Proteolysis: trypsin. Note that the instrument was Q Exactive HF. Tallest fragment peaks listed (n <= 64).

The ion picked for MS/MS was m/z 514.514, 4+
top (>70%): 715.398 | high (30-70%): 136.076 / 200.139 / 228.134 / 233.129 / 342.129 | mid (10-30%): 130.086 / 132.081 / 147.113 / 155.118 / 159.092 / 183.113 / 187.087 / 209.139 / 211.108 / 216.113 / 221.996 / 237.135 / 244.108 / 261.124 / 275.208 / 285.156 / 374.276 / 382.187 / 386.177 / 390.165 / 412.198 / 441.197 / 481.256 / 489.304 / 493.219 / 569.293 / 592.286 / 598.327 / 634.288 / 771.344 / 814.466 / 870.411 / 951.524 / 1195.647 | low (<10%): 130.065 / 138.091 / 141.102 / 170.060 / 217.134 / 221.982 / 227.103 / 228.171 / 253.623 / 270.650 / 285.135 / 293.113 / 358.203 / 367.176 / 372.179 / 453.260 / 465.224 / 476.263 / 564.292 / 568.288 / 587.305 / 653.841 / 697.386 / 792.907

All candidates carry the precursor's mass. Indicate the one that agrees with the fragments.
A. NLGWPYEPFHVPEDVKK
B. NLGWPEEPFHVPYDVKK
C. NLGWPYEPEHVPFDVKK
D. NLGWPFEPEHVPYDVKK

A. The number of matched b and y ions is 15 for A, 8 for B, 10 for C and 8 for D.

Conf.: 0.99
Marked peaks:
y1-NH3 130.09
imm Y 136.08
y1 147.11
imm W 159.09
a2 200.14
int HV-CO 209.14
b2-NH3 211.11
int GW-CO 216.11
int EP 227.10
b2 228.13
int VK 228.17
int PY-CO 233.13
int HV 237.14
int GW 244.11
int PY 261.12
y2 275.21
int FH 285.14
b3 285.16
int YE 293.11
int PED 342.13
y6²⁺ 358.20
y3 374.28
int PFH 382.19
int PYE 390.17
int VPED 441.20
y8²⁺ 476.26
int PFHV 481.26
y4 489.30
b5 568.29
int PEDVK 569.29
y10²⁺ 598.33
int PYEPF 634.29
y11-H2O²⁺ 653.84
y6-H2O 697.39
y6 715.40
int PYEPFH 771.34
y13²⁺ 792.91
y7 814.47
y8 951.52
y10 1195.65